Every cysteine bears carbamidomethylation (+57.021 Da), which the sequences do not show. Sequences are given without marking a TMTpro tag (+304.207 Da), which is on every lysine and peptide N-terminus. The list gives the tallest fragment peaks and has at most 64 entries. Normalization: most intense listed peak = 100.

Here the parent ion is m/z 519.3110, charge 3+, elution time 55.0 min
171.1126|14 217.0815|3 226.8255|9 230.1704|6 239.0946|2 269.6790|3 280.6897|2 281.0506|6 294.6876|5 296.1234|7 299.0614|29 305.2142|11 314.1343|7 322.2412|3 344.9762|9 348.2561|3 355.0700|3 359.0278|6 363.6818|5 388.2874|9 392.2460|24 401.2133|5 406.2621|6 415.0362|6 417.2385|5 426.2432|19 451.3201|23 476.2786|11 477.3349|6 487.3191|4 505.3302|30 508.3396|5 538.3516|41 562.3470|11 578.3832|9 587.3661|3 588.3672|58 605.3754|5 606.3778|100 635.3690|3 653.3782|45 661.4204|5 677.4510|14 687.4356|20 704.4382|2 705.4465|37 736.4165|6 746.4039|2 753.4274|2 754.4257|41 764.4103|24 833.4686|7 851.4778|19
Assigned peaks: 451.3201: y1 +K, 538.3516: y2 +S, 269.6790: y2 2+, 653.3782: y3 +D, 754.4257: y4 +T, 851.4778: y5 +P, 426.2432: y5 2+, 392.2460: b1 +S, 505.3302: b2 +L, 606.3778: b3 +T, 705.4465: b4 +V, 635.3690: y3-H2O, 736.4165: y4-H2O, 833.4686: y5-H2O, 417.2385: y5-H2O 2+, 487.3191: b2-H2O, 588.3672: b3-H2O, 687.4356: b4-H2O, 477.3349: a2, 578.3832: a3, 677.4510: a4, 217.0815: int(TD), 296.1234: int(PTD-H2O), 314.1343: int(PTD), 305.2142: cleaved tag
Top hit: SLTVPTDSK [0.99]
Modified residues: only the fixed ones | Molecular formula: C56[13C]14H120N12[15N]4O22 | Theoretical neutral mass: 1554.9114 Da | Cleavages seen: 8 of 8 | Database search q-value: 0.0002 | Organism: Bdellovibrio bacteriovorus | Precursor neutral mass: 1554.911 Da

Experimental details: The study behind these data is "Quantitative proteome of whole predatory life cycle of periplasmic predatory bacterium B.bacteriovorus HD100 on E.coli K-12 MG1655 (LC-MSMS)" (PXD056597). Sampled organism(s): Bdellovibrio bacteriovorus HD100. The sample: strain: HD100 and K-12 MG1655; material: cell pellet; genotype: wild type; medium: Ca/HEPES buffer. For digestion, trypsin was used. Spectra were acquired on Orbitrap Fusion Lumos.